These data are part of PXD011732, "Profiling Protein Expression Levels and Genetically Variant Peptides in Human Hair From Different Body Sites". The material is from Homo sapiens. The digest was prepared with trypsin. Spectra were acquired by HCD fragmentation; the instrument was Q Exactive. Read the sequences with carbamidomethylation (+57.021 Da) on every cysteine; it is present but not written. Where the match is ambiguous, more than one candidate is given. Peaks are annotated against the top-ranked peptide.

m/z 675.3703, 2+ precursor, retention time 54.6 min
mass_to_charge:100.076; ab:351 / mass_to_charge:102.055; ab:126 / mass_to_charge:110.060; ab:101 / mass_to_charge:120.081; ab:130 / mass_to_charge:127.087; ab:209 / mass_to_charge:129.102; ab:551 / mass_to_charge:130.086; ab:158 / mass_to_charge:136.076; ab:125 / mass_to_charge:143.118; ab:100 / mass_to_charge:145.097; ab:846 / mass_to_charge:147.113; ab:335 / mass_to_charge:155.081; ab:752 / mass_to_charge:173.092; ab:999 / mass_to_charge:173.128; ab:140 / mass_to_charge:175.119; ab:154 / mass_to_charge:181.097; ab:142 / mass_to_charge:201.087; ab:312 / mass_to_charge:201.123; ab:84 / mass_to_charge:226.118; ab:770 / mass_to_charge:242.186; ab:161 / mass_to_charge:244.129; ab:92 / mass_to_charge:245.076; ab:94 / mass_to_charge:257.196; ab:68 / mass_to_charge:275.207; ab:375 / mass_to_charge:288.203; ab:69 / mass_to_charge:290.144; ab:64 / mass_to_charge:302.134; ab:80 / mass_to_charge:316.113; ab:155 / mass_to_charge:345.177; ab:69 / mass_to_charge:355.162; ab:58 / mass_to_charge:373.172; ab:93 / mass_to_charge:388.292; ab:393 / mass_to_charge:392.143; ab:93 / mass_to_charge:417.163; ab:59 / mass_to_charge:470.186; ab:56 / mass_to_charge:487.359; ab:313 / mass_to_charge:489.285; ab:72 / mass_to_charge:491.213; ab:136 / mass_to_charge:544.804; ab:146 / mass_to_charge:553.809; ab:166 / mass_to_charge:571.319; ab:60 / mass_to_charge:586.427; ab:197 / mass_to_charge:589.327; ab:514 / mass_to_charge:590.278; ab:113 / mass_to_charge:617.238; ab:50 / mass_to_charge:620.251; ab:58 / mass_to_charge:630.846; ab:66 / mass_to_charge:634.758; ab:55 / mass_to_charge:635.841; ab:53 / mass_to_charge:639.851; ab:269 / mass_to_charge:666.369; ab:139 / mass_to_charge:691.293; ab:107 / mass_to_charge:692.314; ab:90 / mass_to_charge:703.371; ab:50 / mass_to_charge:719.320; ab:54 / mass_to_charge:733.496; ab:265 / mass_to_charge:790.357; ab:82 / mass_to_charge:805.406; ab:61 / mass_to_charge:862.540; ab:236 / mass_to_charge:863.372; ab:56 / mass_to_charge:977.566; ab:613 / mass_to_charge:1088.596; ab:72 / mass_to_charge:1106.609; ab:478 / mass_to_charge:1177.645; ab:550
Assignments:
102.055 → imm(E)
120.081 → imm(F)
129.102 → y1-H2O+
130.086 → y1-NH3+
145.097 → a2+
147.113 → y1+
155.081 → b2-H2O+
173.092 → b2+
201.087 → internal-AE
226.118 → b3-H2O+
242.186 → internal-LK
244.129 → b3+
245.076 → internal-EN[Deamidated]
257.196 → y2-H2O+
275.207 → y2+
302.134 → internal-TAE
316.113 → internal-AEN[Deamidated]
345.177 → a4+
355.162 → b4-H2O+
373.172 → b4+
388.292 → y3+
392.143 → internal-N[Deamidated]EF
417.163 → internal-TAEN[Deamidated]
470.186 → b5-H2O+
487.359 → y4+
489.285 → y8++
491.213 → internal-N[Deamidated]EFV
544.804 → y9-H2O++
553.809 → y9++
586.427 → y5+
589.327 → y10++
617.238 → b6+
630.846 → y11-H2O++
639.851 → y11++
666.369 → prec-H2O++
733.496 → y6+
862.540 → y7+
863.372 → b8+
977.566 → y8+
1088.596 → y9-H2O+
1106.609 → y9+
1177.645 → y10+
Possible peptides:
1) ATAEN[Deamidated]EFVVLKK (0.99)
Modified residues: deamidation on N5
Calculated monoisotopic mass: 1348.7238 Da
Error: +1.6 ppm
Backbone bonds with an ion: 11 of 11
From protein: Keratin, type II cuticular Hb5 (KRT85, P78386)
Position in protein: 219-230
Neutral mass: 1348.726 Da
Residues the ladder does not order: none